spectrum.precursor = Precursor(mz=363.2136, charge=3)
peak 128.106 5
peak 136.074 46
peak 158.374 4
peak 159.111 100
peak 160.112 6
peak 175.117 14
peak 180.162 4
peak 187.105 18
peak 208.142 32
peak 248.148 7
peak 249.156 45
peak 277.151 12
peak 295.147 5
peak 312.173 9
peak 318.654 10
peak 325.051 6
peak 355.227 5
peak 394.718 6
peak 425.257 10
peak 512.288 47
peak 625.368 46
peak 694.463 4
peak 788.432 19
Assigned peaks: 175.117 = y1, 312.173 = y2, 425.257 = y3, 512.288 = y4, 625.368 = y5, 788.432 = y6, 394.718 = y6++, 187.105 = b2, 295.147 = y2-NH3, 159.111 = a2, 249.156 = internal-LY-CO, 277.151 = internal-LY, 136.074 = imm(Y), 160.112 = a2 13C
Best hit: SVLYISLHR
Match probability: 0.99
Lower-ranked matches: none close
Theoretical neutral mass: 1086.6186 Da | Mass error: +0.4 ppm | Matched intensity: 83% | Bond coverage: 7 of 8

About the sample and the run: Recorded for this sample: organism: Nicotiana benthamiana. The proteins underwent trypsin digestion. MS2 spectra: HCD, acquired on Orbitrap Exploris 480.